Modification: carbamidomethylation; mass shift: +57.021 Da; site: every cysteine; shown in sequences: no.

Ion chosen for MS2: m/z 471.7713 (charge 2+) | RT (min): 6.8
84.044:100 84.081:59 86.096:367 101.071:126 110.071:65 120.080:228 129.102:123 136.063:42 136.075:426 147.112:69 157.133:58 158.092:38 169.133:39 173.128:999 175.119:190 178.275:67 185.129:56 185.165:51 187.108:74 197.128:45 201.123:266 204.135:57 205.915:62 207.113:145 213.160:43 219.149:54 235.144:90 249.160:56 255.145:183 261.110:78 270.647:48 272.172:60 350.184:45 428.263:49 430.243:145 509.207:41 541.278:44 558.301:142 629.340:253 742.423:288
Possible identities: {"TVLAQSAPR": "confident"}
PTMs: none
Chemical formula: C40H71N13O13
Bond coverage: 6 of 8
Protein: Latent-transforming growth factor beta-binding protein 4 (LTBP4, Q8N2S1)
Protein positions: 268-276
Organism: Homo sapiens
Neutral mass: 941.528 Da
Order not fixed by the main ion series: T1-V2, S6-A7
Assignments: imm. Q-NH3 = 84.044, imm. L/I = 86.096, imm. Q = 101.071, internal LA-CO = 157.133, y(1)-NH3 = 158.092, a(2) = 173.128, y(1) = 175.119, internal LA = 185.129, internal VL-CO = 185.165, b(2) = 201.123, y(4)-NH3++ = 207.113, internal VL = 213.160, y(2)-NH3 = 255.145, y(5)-H2O++ = 270.647, y(2) = 272.172, y(4) = 430.243, y(5)-NH3 = 541.278, y(5) = 558.301, y(6) = 629.340, y(7) = 742.423

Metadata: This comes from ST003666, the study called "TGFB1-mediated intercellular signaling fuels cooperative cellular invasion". The sample originates from Homo sapiens. The study asks how leader and follower cell subpopulations, isolated from a collectively invading cancer cell population by image-guided selection (SaGA), communicate during cooperative invasion. Conditioned media from the two subpopulations were compared by label-free proteomics to define differences in their secreted proteins. The sample: material: conditioned medium; strain: follower subpopulation. Protein cleavage by trypsin. How were the spectra acquired? On Thermo Orbitrap Fusion Lumos Tribrid, using HCD.